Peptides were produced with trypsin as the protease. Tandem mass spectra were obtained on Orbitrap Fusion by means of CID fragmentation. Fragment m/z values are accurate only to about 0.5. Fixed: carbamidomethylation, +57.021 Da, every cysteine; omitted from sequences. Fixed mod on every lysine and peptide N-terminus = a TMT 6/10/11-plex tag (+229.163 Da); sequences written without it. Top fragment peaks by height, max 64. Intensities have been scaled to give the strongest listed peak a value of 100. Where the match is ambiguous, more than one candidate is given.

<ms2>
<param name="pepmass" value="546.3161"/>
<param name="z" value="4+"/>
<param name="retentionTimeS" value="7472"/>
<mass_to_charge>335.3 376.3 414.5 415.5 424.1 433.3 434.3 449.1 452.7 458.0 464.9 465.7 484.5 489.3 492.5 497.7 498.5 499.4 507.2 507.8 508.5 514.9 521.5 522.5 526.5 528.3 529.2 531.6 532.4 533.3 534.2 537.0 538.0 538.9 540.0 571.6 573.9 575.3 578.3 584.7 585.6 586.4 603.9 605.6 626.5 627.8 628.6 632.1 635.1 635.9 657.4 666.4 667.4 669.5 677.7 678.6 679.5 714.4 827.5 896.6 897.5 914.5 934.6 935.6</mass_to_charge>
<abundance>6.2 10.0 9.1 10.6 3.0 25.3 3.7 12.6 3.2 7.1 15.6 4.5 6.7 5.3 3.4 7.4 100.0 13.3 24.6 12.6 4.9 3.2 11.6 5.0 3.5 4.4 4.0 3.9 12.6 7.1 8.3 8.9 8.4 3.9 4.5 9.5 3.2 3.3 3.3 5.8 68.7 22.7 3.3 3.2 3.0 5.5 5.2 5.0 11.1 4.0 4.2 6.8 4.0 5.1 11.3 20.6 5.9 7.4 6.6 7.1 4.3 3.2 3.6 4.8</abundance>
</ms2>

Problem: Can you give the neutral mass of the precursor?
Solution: 2181.235 Da, from (m/z − 1.00728) × 4.

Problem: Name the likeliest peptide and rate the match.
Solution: LQGEGLSVAGIVCHVGK 0.99

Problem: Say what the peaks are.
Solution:
  376.3 y(1)
  433.3 y(2)
  532.4 y(3)
  464.9 y(6)(2+)
  521.5 y(7)(2+)
  585.6 y(9)(2+)
  635.1 y(10)(2+)
  678.6 y(11)(2+)
  528.3 b(3)
  657.4 b(4)
  714.4 b(5)
  827.5 b(6)
  414.5 b(6)(2+)
  914.5 b(7)
  507.2 b(8)(2+)
  677.7 b(12)(2+)
  896.6 b(7)-H2O
  498.5 b(8)-H2O(2+)
  415.5 y(5)(2+) or y(2)-H2O
  571.6 b(10)(2+) or y(15)(3+)
  434.3 y(2) 13C

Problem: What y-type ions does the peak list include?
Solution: y1, y2, y3, y6, y7, y9, y10 and y11.

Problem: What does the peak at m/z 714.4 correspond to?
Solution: The ion at m/z 714.4 is b(5), corresponding to the first 5 residues (LQGEG), charge 1+.

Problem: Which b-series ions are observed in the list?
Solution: b3, b4, b5, b6, b7, b8 and b12.

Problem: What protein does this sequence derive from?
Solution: Dehydrogenase/reductase SDR family member 2, mitochondrial (DHRS2, Q13268), residues 80 to 96.